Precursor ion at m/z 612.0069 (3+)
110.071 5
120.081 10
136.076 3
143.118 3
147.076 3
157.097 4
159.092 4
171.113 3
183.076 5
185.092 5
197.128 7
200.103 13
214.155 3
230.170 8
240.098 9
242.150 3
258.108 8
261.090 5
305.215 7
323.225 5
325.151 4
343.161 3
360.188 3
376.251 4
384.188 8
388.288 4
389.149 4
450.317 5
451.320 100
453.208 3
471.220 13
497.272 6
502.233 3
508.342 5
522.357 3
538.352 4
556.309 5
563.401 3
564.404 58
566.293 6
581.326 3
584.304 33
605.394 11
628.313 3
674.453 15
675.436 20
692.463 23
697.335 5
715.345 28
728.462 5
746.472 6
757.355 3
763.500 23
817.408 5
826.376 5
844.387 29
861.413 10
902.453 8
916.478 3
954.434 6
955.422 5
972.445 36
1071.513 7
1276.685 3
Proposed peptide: SPSAQLMEQVAQLK[TMTpro] (0.99)
PTMs: a TMTpro tag on K14; Formula: C73[13C]7H137N19[15N]2O25S; Theoretical neutral mass: 1832.9991 Da; Matched intensity: 80%; Backbone bonds with an ion: 11 of 13; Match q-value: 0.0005; Measured neutral mass: 1832.999 Da
Fragment assignments:
143.118,internal VA-CO
157.097,a2+
171.113,internal VA
185.092,b2+
200.103,internal AQ
214.155,internal QL-CO
240.098,internal EQ-H2O
242.150,internal QL
258.108,internal EQ
261.090,internal ME
305.215,intact tag
325.151,b4-H2O+
343.161,b4+
384.188,internal PSAQ
389.149,internal MEQ
451.320,y1+
453.208,b5-H2O+
471.220,b5+
497.272,internal PSAQL
502.233,internal QLME
556.309,a6+
564.404,y2+
566.293,b6-H2O+
584.304,b6+
628.313,internal PSAQLM
674.453,y3-H2O+
675.436,y3-NH3+
692.463,y3+
697.335,b7-H2O+
715.345,b7+
746.472,y4-NH3+
763.500,y4+
826.376,b8-H2O+
844.387,b8+
954.434,b9-H2O+
955.422,b9-NH3+
972.445,b9+
1071.513,b10+

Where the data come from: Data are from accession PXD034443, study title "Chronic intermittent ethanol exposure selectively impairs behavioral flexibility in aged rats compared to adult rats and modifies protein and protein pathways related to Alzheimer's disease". The sample analysed here came from Rattus norvegicus. The proteins were cleaved with trypsin. Instrument for these spectra: Q Exactive HF.